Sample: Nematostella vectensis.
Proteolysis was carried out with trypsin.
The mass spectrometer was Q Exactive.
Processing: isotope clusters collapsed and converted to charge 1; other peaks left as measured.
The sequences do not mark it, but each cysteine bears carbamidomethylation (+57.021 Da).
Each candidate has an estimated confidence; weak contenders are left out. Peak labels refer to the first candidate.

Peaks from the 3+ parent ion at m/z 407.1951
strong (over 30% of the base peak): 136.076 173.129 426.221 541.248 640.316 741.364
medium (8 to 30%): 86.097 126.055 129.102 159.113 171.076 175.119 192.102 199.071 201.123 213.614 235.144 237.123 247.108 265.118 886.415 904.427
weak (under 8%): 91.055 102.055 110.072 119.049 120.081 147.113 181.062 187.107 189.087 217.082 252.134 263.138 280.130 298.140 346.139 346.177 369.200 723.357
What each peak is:
m/z 175.119: y1
m/z 369.200: y3
m/z 426.221: y4
m/z 213.614: y4^2+
m/z 541.248: y5
m/z 640.316: y6
m/z 741.364: y7
m/z 904.427: y8
m/z 217.082: b2
m/z 723.357: y7-H2O
m/z 886.415: y8-H2O
m/z 199.071: b2-H2O
m/z 298.140: b3-H2O
m/z 102.055: a1
m/z 189.087: a2
m/z 159.113: int. SV-CO
m/z 173.129: int. TV-CO
m/z 187.107: int. SV
m/z 201.123: int. TV
m/z 235.144: int. VY-CO
m/z 237.123: int. YT-CO
m/z 247.108: int. YT-H2O
m/z 263.138: int. VY
m/z 265.118: int. YT
m/z 110.072: H immonium
m/z 136.076: Y immonium
Hits:
1. ESVYTVDGGHR 99%
PTMs: none; Elemental formula: C51H78N16O19; Precursor error: +0.5 ppm; Intensity explained: 85%; Neutral mass: 1218.563 Da